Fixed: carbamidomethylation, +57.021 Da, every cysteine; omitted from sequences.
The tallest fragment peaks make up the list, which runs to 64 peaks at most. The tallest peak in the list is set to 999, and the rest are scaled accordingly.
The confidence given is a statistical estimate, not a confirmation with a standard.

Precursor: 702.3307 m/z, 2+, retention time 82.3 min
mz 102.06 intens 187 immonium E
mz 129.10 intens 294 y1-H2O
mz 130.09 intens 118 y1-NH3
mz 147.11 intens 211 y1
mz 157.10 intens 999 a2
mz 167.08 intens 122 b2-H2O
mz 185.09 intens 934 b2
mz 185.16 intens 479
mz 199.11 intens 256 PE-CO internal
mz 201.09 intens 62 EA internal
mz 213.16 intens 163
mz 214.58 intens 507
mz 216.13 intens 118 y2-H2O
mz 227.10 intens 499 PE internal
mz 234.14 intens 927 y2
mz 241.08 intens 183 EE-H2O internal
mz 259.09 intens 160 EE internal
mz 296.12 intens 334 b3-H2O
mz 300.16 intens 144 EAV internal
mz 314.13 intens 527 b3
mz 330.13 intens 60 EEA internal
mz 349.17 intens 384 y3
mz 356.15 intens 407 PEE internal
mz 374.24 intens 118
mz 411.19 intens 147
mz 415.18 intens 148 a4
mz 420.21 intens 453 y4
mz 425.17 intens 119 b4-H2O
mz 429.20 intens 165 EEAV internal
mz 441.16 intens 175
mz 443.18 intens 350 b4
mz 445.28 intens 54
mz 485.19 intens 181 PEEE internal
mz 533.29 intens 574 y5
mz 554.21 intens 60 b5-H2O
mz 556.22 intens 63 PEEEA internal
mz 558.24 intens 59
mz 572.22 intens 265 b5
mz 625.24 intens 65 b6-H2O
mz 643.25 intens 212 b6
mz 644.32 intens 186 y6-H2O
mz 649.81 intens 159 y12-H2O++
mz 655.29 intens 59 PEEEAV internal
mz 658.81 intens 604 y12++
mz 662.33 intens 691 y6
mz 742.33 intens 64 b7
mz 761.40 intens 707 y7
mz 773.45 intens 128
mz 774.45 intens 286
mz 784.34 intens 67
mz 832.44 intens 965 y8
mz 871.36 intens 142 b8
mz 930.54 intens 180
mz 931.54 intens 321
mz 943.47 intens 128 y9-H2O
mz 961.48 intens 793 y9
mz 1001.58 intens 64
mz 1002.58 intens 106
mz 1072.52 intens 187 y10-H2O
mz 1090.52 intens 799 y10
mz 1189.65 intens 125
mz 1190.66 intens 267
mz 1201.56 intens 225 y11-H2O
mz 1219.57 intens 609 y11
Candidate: SPEEEAVELADSK (0.99)
Modified residues: none | Matched intensity: 83% | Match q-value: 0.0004 | Precursor neutral mass: 1402.647 Da | Order not fixed by the main ion series: none

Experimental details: Sample conditions: organism: microbial mat metagenome (Epsilon- and Gammaproteobacteria); material: filamentous microbial biofilm; setting: shallow-water marine gas vent, about 3 m depth; extract: total protein, Laemmli buffer and urea, in-gel trypsin digest; method: label-free nanoLC-MS/MS, C18, Q Exactive HF, data-dependent acquisition. Enzyme used for proteolysis: trypsin.